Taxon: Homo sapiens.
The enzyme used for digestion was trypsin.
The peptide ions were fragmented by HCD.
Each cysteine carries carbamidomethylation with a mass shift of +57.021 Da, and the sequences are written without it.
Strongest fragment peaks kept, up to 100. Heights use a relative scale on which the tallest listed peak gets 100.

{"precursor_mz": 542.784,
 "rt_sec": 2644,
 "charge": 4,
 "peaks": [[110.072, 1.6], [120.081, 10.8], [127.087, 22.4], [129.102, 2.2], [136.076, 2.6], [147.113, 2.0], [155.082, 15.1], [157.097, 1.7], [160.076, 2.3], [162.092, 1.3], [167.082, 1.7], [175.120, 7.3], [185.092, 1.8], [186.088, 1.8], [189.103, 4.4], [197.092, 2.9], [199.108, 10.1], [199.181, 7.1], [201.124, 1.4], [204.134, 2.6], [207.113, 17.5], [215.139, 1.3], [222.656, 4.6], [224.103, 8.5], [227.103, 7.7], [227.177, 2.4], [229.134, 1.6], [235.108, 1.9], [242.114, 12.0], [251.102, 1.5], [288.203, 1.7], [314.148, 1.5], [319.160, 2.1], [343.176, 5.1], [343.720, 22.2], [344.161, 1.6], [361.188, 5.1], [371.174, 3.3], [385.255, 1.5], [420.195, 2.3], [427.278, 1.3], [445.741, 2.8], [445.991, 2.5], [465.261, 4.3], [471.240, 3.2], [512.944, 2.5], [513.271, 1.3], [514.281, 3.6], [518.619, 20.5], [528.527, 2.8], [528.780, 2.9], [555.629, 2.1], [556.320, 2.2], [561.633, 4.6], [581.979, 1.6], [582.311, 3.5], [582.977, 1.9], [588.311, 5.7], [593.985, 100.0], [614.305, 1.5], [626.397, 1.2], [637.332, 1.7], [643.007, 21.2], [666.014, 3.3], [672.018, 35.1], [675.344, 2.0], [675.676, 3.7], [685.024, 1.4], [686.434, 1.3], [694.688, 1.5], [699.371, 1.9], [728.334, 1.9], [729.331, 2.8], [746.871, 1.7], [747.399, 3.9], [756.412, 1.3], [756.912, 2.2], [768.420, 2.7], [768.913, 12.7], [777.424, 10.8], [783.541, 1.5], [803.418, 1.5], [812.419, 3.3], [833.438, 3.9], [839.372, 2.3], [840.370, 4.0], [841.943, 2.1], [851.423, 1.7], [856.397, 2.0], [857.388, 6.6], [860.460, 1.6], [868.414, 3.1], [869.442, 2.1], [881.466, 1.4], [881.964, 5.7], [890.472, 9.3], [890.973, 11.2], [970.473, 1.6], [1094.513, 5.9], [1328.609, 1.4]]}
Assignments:
immonium F: 120.081
a2: 127.087
b2: 155.082
internal-PS-CO: 157.097
internal-PS-H2O: 167.082
y1: 175.120
internal-PS: 185.092
internal-PE-CO: 199.108
internal-SF-CO: 207.113
y3^2: 222.656
b3-H2O: 224.103
internal-PE: 227.103
internal-SF: 235.108
b3: 242.114
y2: 288.203
y5^2: 343.720
b4-H2O: 371.174
y3-NH3: 427.278
y7^2: 465.261
y12^3: 518.619
y17^4: 528.527
y17^4+i: 528.780
y4-NH3: 556.320
y13^3: 561.633
y14^3: 593.985
y15^3: 643.007
y16^3: 672.018
y5: 686.434
y12-H2O^2: 768.420
y12-NH3^2: 768.913
y12^2: 777.424
y13-NH3^2: 833.438
y13^2: 841.943
y14-H2O^2: 881.466
y14-NH3^2: 881.964
y14^2: 890.472
y14^2+i: 890.973
Putative IDs:
1. GPSFPEPLREEQDLERLR, 99%
Intensity explained: 72%
Bond coverage: 11 of 17
Protein match: Uroporphyrinogen decarboxylase (UROD, P06132)
Position in protein: 105-122
Neutral mass: 2167.107 Da